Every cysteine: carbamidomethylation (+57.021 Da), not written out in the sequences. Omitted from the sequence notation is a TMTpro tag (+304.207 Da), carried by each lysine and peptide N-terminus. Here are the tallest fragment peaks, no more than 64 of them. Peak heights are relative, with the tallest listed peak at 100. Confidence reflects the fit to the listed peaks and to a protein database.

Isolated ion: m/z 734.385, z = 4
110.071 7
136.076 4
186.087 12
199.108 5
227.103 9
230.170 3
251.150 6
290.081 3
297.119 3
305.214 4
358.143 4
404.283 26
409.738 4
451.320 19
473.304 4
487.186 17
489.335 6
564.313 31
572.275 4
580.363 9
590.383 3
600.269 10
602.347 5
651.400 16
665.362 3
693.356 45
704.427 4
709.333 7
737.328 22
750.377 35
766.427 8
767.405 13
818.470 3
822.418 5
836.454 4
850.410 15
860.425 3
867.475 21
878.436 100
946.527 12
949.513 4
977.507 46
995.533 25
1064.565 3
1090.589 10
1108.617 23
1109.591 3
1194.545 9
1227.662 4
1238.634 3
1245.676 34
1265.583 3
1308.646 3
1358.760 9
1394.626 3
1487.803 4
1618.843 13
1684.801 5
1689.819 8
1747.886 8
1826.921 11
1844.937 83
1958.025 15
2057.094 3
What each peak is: {"451.320": "y_1+", "580.363": "y_2+", "651.400": "y_3+", "766.427": "y_4+", "867.475": "y_5+", "995.533": "y_6+", "1108.617": "y_7+", "1245.676": "y_8+", "1358.760": "y_9+", "1487.803": "y_10+", "1618.843": "y_11+", "1747.886": "y_12+", "1844.937": "y_13+", "1958.025": "y_14+", "2057.094": "y_15+", "404.283": "b_1+", "564.313": "b_2+", "693.356": "b_3+", "750.377": "b_4+", "878.436": "b_5+", "977.507": "b_6+", "1090.589": "b_7+", "1826.921": "b_13+", "1227.662": "y_8-H2O+", "860.425": "b_5-H2O+", "665.362": "a_3+", "949.513": "a_6+", "186.087": "int(GQ)", "199.108": "int(PE-CO)", "227.103": "int(PE)", "251.150": "int(IH)", "290.081": "int(CE)", "358.143": "int(PEM)", "487.186": "int(PEME)", "600.269": "int(PEMEI)", "737.328": "int(PEMEIH)", "110.071": "immonium H", "305.214": "cleaved tag"}
Match: VCEGQVLPEMEIHLQTDAEK
Confidence: firm, 99%
Mods: only the fixed ones
Molecular formula: C114[13C]14H210N28[15N]4O41S2
Calculated mass: 2933.5124 Da
Backbone bonds with an ion: 19 of 19
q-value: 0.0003
Protein: Heat shock protein 75 kDa, mitochondrial (Trap1, Q5XHZ0)
Organism: Rattus norvegicus
Measured neutral mass: 2933.511 Da
Order taken from the database: none

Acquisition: The origin of the sample is Rattus norvegicus. Conditions of this sample: material: hippocampus; time: young adult (8 weeks old at start); tmt mix: ethanol gavage and water gavage rats; fraction: 19. Enzymatic digestion was performed using trypsin. Mass spectrometer: Q Exactive HF.